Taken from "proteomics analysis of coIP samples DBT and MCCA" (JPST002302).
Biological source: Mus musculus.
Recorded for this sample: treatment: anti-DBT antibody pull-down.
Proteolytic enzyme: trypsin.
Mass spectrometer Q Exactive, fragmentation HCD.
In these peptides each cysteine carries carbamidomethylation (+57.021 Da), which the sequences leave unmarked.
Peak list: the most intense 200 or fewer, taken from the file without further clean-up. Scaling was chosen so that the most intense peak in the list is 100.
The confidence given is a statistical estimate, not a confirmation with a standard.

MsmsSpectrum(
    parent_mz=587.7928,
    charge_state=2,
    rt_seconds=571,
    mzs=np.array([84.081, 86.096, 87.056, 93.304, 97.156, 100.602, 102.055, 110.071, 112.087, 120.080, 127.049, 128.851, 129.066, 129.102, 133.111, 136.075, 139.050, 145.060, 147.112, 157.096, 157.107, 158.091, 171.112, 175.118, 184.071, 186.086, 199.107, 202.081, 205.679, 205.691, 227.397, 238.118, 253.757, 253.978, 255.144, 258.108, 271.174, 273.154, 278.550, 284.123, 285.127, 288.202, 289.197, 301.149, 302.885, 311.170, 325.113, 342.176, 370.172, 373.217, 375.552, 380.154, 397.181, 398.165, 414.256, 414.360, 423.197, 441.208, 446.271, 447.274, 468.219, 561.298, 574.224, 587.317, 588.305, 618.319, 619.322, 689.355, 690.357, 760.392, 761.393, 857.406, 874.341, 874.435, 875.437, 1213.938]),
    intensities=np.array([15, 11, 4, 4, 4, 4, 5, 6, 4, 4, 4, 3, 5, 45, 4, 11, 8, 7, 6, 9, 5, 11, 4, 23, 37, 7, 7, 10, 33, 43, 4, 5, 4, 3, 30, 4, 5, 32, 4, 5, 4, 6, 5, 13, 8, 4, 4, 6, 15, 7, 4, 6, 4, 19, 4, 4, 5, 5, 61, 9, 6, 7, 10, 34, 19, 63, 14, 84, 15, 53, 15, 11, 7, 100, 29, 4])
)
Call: GSGVNAAGDGTIR
Assignment confidence: confident
PTMs: none
Molecular formula: C46H79N17O19
Theoretical neutral mass: 1173.5738 Da
Precursor mass error: -2.4 ppm
Explained intensity: 67%
Backbone bonds with an ion: 10 of 12
Protein: Protein-glutamine gamma-glutamyltransferase K (Tgm1, Q9JLF6)
Protein's organism: Mus musculus
Marked peaks: 175.118 [y1], 288.202 [y2], 446.271 [y4], 561.298 [y5], 618.319 [y6], 689.355 [y7], 760.392 [y8], 874.435 [y9], 145.060 [b2], 202.081 [b3], 301.149 [b4], 157.107 [y1-H2O], 158.091 [y1-NH3], 271.174 [y2-NH3], 857.406 [y9-NH3], 127.049 [b2-H2O], 184.071 [b3-H2O], 397.181 [b5-H2O], 398.165 [b5-NH3], 468.219 [b6-H2O], 273.154 [a4], 129.066 [int. AG], 129.102 [int. GV-CO], 157.096 [int. GV], 186.086 [int. NA], 342.176 [int. GVNA], 86.096 [Imm-L/I], 87.056 [Imm-N], 112.087 [Imm-R-NH3], 447.274 [y4+i], 619.322 [y6+i], 690.357 [y7+i], 761.393 [y8+i], 875.437 [y9+i]